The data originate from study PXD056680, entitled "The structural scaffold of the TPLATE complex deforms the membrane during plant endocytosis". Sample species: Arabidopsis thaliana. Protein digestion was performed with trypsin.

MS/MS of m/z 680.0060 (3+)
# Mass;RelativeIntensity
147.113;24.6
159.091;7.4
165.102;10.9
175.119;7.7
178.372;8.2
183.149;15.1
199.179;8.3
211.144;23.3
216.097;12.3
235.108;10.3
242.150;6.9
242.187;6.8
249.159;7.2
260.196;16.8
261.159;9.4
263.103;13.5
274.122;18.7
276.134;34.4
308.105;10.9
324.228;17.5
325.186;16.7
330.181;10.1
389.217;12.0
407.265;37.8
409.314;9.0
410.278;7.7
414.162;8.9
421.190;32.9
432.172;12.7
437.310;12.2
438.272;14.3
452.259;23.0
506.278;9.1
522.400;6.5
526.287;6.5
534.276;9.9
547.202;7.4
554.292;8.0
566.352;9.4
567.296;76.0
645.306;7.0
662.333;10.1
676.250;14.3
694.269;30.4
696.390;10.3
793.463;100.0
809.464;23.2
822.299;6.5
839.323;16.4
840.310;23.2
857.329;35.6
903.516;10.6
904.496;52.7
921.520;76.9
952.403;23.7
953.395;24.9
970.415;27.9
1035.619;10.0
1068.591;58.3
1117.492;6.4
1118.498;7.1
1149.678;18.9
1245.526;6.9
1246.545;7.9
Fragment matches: 147.113 (y1+ +K), 260.196 (y2+ +L), 407.265 (y3+ +F), 567.296 (y4+ +C[+57.0215]), 793.463 (y6+ +LL), 921.520 (y7+ +Q), 1068.591 (y8+ +F), 263.103 (b2+ +FD), 694.269 (b6+), 857.329 (b7+ +Y), 970.415 (b8+ +L), 1117.492 (b9+ +F), 242.187 (y2-H2O+), 904.496 (y7-NH3+), 526.287 (y8-NH3++), 676.250 (b6-H2O+), 839.323 (b7-H2O+), 840.310 (b7-NH3+), 952.403 (b8-H2O+), 953.395 (b8-NH3+), 235.108 (a2+), 216.097 (internal TN), 242.150 (internal QL), 261.159 (internal LF), 274.122 (internal LC[+57.0215]), 276.134 (internal FQ), 308.105 (internal C[+57.0215]F), 389.217 (internal LFQ), 421.190 (internal LC[+57.0215]F), 432.172 (internal DTNT), 534.276 (internal LLC[+57.0215]F), 1118.498 (b9+ M+1)
First choice: FDTNTDYLFQLLC[+57.0215]FLK
Assignment confidence: confident
Alternatives: none
Modified residues: carbamidomethylation on C13
Molecular formula: C96H140N20O27S
Precursor mass error: +2.2 ppm
Share of listed intensity explained: 70%
Backbone bonds with an ion: 10 of 15
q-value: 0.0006
Protein match: NADH dehydrogenase [ubiquinone] iron-sulfur protein 3 (NAD9, Q95748)
Position in protein: 31-46
Taxon: Arabidopsis thaliana
Observed mass: 2036.996 Da
Residues whose order the peaks leave open: F1-D2, T3-D6